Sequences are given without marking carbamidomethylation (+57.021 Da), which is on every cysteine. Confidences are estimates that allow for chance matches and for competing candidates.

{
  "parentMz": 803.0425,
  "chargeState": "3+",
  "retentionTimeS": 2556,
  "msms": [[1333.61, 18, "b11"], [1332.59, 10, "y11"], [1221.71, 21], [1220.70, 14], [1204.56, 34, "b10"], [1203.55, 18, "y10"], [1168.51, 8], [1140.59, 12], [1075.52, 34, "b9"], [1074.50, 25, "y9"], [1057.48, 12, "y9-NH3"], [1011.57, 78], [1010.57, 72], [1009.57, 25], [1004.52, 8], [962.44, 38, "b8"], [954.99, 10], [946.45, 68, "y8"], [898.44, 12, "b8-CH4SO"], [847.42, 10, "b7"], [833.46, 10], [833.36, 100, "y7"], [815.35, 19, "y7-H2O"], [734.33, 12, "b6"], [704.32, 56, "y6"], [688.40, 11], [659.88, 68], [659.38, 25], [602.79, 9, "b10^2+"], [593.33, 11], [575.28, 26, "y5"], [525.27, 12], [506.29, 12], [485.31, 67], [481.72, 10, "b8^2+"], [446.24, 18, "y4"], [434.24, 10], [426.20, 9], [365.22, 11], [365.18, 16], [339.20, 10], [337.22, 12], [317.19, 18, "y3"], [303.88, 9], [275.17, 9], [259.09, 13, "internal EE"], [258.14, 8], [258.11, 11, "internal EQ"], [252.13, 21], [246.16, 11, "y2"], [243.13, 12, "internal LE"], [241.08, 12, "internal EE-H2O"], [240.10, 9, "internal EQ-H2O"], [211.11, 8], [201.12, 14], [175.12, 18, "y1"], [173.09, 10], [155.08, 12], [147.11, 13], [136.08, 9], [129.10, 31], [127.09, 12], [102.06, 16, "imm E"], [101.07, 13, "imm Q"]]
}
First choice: KMAQQM(ox)LDLEEQLEEEEAAR (confidence 60%); else KM(ox)AQQMLDLEEQLEEEEAAR (confidence 40%)
Too few site-determining ions to place the modification firmly.
From protein: Myosin-11 (MYH11, P35749) | Residues: 947-966 | Organism: Homo sapiens | Precursor neutral mass: 2406.106 Da

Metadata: Sampled organism(s): Homo sapiens. Recorded for this sample: material: right atrium biopsy; clinical group: mitral valve regurgitation; fraction: 7. The sample was digested using trypsin. Note that the data were acquired on Q Exactive with HCD fragmentation.